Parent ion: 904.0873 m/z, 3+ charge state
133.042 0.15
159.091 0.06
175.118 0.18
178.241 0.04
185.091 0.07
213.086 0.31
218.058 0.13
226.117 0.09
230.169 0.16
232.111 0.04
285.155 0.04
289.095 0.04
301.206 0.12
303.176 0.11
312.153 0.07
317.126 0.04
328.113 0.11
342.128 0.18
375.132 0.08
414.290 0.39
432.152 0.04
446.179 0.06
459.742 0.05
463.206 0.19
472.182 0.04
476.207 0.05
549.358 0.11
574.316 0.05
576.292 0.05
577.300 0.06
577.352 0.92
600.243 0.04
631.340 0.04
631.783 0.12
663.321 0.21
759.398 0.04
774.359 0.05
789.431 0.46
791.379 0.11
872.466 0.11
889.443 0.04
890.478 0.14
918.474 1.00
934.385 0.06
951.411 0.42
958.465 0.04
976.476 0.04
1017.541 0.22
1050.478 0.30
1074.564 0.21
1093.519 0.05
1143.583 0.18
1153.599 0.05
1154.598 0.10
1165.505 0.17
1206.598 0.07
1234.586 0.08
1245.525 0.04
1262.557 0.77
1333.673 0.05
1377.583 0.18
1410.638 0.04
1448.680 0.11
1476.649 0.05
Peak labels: y1 +R (175.118) | y3 +GA (303.176) | y4 +C[+57.0215] (463.206) | y5 +I (576.292) | y6 +S (663.321) | y7 +Q (791.379) | y8 +C[+57.0215] (951.411) | y8++ (476.207) | y9 +V (1050.478) | y10 +D (1165.505) | y11 +P (1262.557) | y11++ (631.783) | y12 +D (1377.583) | y13 +V (1476.649) | b1 +[+229.1629]-A (301.206) | b2 +L (414.290) | b3 +Y (577.352) | b5 +PD (789.431) | b6 +E (918.474) | b7 +V (1017.541) | b8 +G (1074.564) | b9 +C[+57.0215] (1234.586) | b11 +VD (1448.680) | y4-NH3 (446.179) | y7-NH3 (774.359) | y8-NH3 (934.385) | y11-NH3 (1245.525) | a3 (549.358) | a6 (890.478) | a9 (1206.598) | internal PD-CO (185.091) | internal PD (213.086) | internal GC[+57.0215] (218.058) | internal C[+57.0215]Q (289.095) | internal VDP (312.153) | internal VGC[+57.0215] (317.126) | internal DPD (328.113) | internal PDE (342.128) | internal C[+57.0215]VD (375.132) | internal GC[+57.0215]VD (432.152) | internal C[+57.0215]VDP (472.182) | internal PDVC[+57.0215]Q (600.243) | imm. C(cam) (133.042) | cleaved tag (230.169)
Suggested sequence: [+229.1629]-ALYPDEVGC[+57.0215]VDPDVC[+57.0215]QSIC[+57.0215]GAR (confidence 99%)
Calculated mass: 2709.2400 Da
Cleavages seen: 19 of 21
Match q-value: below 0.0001
Organism: Felis catus
Order not fixed by the main ion series: P4-D5, G20-A21

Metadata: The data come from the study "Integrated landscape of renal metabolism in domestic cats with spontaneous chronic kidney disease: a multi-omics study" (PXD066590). The sample derives from Felis catus. Sample conditions: material: kidney cortex. Enzymatic digestion was performed using trypsin. MS instrument: Orbitrap Fusion Lumos.